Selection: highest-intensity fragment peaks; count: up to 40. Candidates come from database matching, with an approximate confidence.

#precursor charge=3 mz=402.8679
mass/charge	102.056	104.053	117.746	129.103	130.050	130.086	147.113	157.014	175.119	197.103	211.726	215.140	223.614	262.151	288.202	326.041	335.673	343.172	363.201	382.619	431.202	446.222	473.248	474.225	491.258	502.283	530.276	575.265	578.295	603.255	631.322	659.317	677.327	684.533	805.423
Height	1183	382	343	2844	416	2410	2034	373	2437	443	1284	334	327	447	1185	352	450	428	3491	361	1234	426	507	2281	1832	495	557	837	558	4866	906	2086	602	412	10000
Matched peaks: [(175.119, "y1 +R"), (262.151, "y2 +S"), (363.201, "y3 +T"), (491.258, "y4 +Q"), (343.172, "b3 +GRE"), (603.255, "b5 +ME"), (473.248, "y4-H2O"), (197.103, "b2-NH3"), (575.265, "a5"), (102.056, "Imm-E"), (104.053, "Imm-M")]
Candidate peptides:
1) GREMELQTSR: almost certain
Mods: none | Monoisotopic mass: 1205.5823 Da | Error: -0.3 ppm | Backbone bonds with an ion: 6 of 9 | Stretches of unproven order: G1-E3, M4-E5

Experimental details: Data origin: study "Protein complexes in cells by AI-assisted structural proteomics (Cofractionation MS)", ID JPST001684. Source organism: Bacillus subtilis subsp. subtilis str. 168. Experimental condition: strain: 168. Proteins were subjected to digestion with trypsin. The instrument in this experiment was Q Exactive.